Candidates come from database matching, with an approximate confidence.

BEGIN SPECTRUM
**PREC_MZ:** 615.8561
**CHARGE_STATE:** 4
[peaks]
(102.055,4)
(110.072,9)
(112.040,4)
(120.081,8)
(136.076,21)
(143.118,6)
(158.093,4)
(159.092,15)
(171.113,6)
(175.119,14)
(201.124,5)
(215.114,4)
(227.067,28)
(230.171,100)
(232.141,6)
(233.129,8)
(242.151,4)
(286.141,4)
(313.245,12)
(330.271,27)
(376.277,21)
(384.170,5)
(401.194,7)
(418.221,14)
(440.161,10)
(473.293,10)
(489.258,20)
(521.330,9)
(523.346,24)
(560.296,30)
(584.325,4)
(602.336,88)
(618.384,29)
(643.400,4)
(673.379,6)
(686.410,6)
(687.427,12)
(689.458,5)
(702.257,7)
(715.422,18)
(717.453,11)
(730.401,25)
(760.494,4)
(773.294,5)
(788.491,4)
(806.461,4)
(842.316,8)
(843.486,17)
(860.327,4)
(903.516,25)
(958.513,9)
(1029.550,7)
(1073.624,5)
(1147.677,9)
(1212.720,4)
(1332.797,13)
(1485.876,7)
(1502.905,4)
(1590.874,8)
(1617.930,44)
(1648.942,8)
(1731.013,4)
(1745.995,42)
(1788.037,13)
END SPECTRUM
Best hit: (+42.01)-SDK(+229.16)LPYK(+229.16)VADIGLAAWGR
How sure: near certain
Calculated monoisotopic mass: 2459.3942 Da | Error: +0.4 ppm | Explained intensity: 78% | Bond coverage: 15 of 17 | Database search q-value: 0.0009 | Organism: Homo sapiens | Precursor neutral mass: 2459.395 Da | Residues whose order the peaks leave open: S1-K3
Fragment annotation:
175.119 y_1
232.141 y_2
418.221 y_3
489.258 y_4
560.296 y_5
673.379 y_6
730.401 y_7
843.486 y_8
958.513 y_9
1029.550 y_10
1485.876 y_12
1648.942 y_13
1745.995 y_14
602.336 b_3
715.422 b_4
1332.797 b_7
1502.905 b_9
1617.930 b_10
1731.013 b_11
1788.037 b_12
158.093 y_1-NH3
215.114 y_2-NH3
401.194 y_3-NH3
227.067 b_2-H2O
584.325 b_3-H2O
102.055 a_1
687.427 a_4
143.118 internal-VA-CO
171.113 internal-VA
242.151 internal-GLA
286.141 internal-VAD
473.293 internal-DK(+229.16)
521.330 internal-YK(+229.16)
618.384 internal-PYK(+229.16)
643.400 internal-K(+229.16)VAD
717.453 internal-PYK(+229.16)V
788.491 internal-PYK(+229.16)VA
903.516 internal-PYK(+229.16)VAD
136.076 imm(Y)
159.092 imm(W)
230.171 tag ion

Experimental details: The origin of the sample is Homo sapiens. Experimental condition: strain: iPSC line with NKX2-1 GFP and SFTPC tdTomato reporters; material: iPSC-derived alveolar epithelial type 2 cells; genotype: doxycycline-inducible KRAS G12D in AAVS1; extract: whole proteome; tmt mix: doxycycline vs vehicle. enzyme=trypsin. Instrument for these spectra: Q Exactive HF-X. Fragment peaks have been charge-reduced to 1+ wherever their charge could be determined.